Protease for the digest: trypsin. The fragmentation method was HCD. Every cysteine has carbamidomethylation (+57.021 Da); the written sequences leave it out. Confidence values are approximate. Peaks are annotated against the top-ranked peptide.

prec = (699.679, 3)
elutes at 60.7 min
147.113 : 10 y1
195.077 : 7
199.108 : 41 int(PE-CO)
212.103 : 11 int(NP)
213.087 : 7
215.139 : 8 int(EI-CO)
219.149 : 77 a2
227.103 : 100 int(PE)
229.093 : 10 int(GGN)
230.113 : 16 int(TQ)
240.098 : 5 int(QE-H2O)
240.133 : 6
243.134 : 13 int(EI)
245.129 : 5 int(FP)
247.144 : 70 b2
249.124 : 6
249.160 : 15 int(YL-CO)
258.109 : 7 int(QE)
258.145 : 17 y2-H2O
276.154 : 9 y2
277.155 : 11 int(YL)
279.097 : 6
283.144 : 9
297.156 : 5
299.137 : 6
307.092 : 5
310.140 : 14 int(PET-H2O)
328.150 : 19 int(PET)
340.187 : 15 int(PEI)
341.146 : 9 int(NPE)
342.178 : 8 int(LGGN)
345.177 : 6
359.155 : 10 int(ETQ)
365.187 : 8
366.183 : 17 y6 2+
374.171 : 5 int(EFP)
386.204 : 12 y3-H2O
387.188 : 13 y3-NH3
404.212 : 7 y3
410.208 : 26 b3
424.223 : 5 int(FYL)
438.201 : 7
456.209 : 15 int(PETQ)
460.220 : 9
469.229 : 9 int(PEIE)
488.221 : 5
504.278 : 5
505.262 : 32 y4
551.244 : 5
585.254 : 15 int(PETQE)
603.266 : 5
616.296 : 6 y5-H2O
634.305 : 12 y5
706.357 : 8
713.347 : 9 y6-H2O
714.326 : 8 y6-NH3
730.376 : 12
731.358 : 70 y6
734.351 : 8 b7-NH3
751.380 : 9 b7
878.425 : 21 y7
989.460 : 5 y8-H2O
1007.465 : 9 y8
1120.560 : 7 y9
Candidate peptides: {"VFYLGGNPEIEFPETQEK": "99%"}
Modifications: none
Calculated mass: 2096.0102 Da
Residues the ladder does not order: V1-F2, L4-N7, P8-E9